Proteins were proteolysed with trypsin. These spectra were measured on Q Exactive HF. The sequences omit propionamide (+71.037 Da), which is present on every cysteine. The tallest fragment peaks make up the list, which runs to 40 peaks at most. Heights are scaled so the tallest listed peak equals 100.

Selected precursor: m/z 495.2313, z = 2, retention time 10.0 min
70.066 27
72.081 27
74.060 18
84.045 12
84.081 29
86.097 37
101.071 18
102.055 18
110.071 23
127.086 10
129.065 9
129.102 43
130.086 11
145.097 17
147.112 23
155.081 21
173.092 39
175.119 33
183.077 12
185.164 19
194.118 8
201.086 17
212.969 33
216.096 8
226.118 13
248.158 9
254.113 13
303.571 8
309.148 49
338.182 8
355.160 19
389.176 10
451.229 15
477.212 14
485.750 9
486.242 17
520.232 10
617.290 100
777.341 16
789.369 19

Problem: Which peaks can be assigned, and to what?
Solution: 175.119 y1 +R, 520.232 y4 +ETD, 617.290 y5 +P, 309.148 y5++, 789.369 y7 +AT, 201.086 b2 +EA, 183.077 b2-H2O, 254.113 b3-H2O, 355.160 b4-H2O, 102.055 a1, 173.092 a2, 70.066 immonium P, 74.060 immonium T, 84.045 immonium E-H2O

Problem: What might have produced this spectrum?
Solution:
1. EAATPETDR | very high